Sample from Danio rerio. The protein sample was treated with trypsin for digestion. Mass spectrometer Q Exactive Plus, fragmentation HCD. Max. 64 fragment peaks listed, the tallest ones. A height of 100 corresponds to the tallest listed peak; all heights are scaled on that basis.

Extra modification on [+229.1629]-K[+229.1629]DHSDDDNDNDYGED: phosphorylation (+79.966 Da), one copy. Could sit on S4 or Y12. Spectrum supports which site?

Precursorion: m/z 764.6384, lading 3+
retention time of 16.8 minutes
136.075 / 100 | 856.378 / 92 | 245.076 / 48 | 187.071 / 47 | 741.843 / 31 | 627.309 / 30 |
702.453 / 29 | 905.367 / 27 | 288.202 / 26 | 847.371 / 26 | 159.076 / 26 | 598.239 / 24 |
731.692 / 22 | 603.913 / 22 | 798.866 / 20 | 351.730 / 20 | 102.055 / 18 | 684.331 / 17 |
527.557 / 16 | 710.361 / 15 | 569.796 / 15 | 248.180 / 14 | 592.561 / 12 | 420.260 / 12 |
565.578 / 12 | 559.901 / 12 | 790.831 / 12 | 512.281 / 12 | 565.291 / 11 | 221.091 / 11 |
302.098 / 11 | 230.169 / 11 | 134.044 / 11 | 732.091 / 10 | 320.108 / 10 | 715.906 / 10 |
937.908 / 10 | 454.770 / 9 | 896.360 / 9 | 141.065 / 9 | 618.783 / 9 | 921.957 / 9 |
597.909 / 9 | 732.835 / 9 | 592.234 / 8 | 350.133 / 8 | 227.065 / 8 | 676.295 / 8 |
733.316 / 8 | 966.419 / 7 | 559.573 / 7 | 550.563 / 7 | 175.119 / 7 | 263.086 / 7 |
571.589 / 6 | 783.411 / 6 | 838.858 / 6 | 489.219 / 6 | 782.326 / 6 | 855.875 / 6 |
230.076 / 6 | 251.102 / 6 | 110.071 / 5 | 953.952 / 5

Ion evidence (b6++ at 618.783, b9++ at 790.831 and b11++ at 905.367) fits S4, not Y12. The site of modification is S4; the peptide is [+229.1629]-K[+229.1629]DHS[+79.9663]DDDNDNDYGED.

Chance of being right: 99%
Peak labels: 136.075 (Y immonium), 856.378 (b11-H3PO4++), 245.076 (y2-H2O+), 187.071 (internal-GE), 741.843 (b9-H3PO4++), 627.309 (b7-H3PO4++), 702.453 (b2+), 905.367 (b11++), 159.076 (internal-GE-CO), 798.866 (b10-H3PO4++), 351.730 (b2++), 102.055 (E immonium), 684.331 (b8-H3PO4++), 569.796 (b6-H3PO4++), 420.260 (b3++), 790.831 (b9++), 512.281 (b5-H3PO4++), 221.091 (internal-YG), 302.098 (y3-H2O+), 230.169 (intact tag), 134.044 (y1+), 320.108 (y3+), 937.908 (b12-H3PO4++), 454.770 (b4-H3PO4++), 896.360 (b11-H2O++), 618.783 (b6++), 350.133 (internal-YGE), 676.295 (b7++), 733.316 (b8++), 966.419 (b13-H3PO4++), 263.086 (y2+), 782.326 (b9-NH3++), 230.076 (internal-DN), 110.071 (H immonium)